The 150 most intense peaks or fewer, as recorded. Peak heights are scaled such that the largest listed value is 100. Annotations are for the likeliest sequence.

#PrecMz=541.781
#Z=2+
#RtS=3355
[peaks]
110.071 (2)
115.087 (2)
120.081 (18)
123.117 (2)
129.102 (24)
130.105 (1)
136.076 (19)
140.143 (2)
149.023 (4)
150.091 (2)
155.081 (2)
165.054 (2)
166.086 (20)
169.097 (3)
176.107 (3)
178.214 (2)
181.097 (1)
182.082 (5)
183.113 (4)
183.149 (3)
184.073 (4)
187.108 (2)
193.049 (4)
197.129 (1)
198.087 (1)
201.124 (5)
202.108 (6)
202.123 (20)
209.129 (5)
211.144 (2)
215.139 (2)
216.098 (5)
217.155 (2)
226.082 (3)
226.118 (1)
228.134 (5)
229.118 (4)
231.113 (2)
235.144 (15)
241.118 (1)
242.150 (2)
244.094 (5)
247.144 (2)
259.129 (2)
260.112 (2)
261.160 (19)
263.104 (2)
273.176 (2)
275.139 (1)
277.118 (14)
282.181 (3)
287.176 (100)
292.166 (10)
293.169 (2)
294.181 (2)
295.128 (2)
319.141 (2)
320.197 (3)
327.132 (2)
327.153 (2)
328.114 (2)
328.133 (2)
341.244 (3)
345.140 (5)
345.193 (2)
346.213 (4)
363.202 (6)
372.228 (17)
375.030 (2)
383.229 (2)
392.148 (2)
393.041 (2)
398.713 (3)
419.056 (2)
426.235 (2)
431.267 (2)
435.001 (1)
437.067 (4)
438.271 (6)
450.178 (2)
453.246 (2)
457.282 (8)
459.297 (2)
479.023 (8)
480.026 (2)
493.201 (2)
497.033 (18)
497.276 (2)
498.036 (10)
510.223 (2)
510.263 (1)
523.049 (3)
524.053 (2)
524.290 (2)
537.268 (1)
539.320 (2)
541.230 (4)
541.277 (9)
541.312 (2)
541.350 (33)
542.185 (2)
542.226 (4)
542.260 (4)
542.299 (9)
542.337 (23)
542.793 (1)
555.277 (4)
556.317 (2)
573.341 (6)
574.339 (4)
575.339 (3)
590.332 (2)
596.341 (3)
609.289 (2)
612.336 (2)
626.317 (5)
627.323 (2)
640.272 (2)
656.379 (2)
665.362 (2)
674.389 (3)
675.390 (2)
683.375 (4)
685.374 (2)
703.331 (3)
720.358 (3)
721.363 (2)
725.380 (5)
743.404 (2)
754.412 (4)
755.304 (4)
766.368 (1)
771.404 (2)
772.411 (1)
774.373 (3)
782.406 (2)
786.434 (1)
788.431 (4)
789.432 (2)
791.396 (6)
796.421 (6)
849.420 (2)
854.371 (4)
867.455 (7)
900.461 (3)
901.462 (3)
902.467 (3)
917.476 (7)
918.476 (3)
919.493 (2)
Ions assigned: 166.086 y1, 295.128 y2, 510.223 y4, 720.358 y6, 791.396 y7, 919.493 y8, 292.166 b2, 363.202 b3, 573.341 b5, 287.176 b5^2, 674.389 b6, 788.431 b7, 917.476 b8, 277.118 y2-H2O, 392.148 y3-NH3, 493.201 y4-NH3, 703.331 y6-NH3, 774.373 y7-NH3, 275.139 b2-NH3, 345.193 b3-H2O, 556.317 b5-NH3, 656.379 b6-H2O, 771.404 b7-NH3, 169.097 int AP, 183.149 int PI-CO, 197.129 int IT-H2O, 198.087 int TN-H2O, 211.144 int PI, 215.139 int IT, 216.098 int TN, 226.082 int NE-H2O, 244.094 int NE, 282.181 int API, 327.132 int TNE-H2O, 345.140 int TNE, 383.229 int APIT, 426.235 int PITN, 555.277 int PITNE, 120.081 immonium F, 136.076 immonium Y, 293.169 b2 iso1, 574.339 b5 iso1, 575.339 b5 iso2, 675.390 b6 iso1, 721.363 y6 iso1, 772.411 b7-NH3 iso1, 789.432 b7 iso1, 918.476 b8 iso1
Top candidate: YKAPITNEF [0.99]
Modified residues: none
Theoretical neutral mass: 1081.5444 Da
Matched intensity: 40%
From protein: Nuclear protein AMMECR1 (AMMECR1, Q9Y4X0)
Protein positions: 280-288
Protein's organism: Homo sapiens
Order not fixed by the main ion series: P4-I5

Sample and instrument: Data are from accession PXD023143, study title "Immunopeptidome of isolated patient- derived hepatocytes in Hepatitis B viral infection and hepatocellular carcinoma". The biological material was derived from Homo sapiens. Keep in mind that nobody digested this sample with a protease before measuring it. Instrument used: Orbitrap Fusion Lumos. Fragmentation used: HCD.